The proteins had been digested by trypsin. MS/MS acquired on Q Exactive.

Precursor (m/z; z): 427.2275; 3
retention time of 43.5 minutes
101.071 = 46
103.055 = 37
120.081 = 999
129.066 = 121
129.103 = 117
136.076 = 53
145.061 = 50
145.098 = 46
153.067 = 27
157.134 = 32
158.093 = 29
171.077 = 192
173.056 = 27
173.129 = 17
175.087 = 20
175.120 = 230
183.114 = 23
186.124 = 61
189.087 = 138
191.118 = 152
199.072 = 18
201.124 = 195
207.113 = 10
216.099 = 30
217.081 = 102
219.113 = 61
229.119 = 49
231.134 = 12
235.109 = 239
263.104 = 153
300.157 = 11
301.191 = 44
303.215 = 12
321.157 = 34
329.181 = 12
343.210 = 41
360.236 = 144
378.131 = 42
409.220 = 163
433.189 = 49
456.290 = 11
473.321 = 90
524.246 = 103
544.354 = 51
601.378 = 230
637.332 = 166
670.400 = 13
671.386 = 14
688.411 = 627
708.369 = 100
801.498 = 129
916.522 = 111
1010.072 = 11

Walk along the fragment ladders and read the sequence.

Precursor neutral mass is 1278.661 Da (m/z 427.2275, charge state 3+).

Reading the y ions from the C-terminus, with water plus a proton (19.018) as the start:
y1 175.120: +156.102 = R
y2 303.215: +128.095 = K
y3 360.236: +57.021 = G
y4 473.321: +113.085 = L/I
y5 544.354: +71.033 = A
y6 601.378: +57.024 = G
y7 688.411: +87.033 = S
y8 801.498: +113.087 = L/I
y9 916.522: +115.024 = D
Remainder from the last y ion to MH+: 363.15 = a gap, left open

What the steps support is [363.15 Da]DLSGALGKR; they leave the rest open. L = Leu or Ile.

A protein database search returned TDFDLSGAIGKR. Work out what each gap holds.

- TDF: calculated 363.143, observed 363.15
The whole peptide comes to 1278.657 Da, against 1278.661 measured.

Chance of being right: 99%
Peak labels: int GA-CO = 101.07; imm(F) = 120.08; int GA = 129.07; int SG = 145.06; y1-NH3 = 158.09; int LS-CO = 173.13; y1 = 175.12; int LS-H2O = 183.11; int GK = 186.12; a2 = 189.09; b2-H2O = 199.07; int LS = 201.12; int SGA = 216.10; b2 = 217.08; int DL = 229.12; int DF-CO = 235.11; int DF = 263.10; y6++ = 301.19; y2 = 303.22; int LSGA = 329.18; y3-NH3 = 343.21; y3 = 360.24; int DFD = 378.13; y4-NH3 = 456.29; y4 = 473.32; y5 = 544.35; y6 = 601.38; y7-H2O = 670.40; y7-NH3 = 671.39; y7 = 688.41; y8 = 801.50; y9 = 916.52
Likely interfering peptide: FALDAYR/2 at m/z 428.22, with b2 = 219.11; y3 = 409.22; y4 = 524.25; y5 = 637.33; y6 = 708.37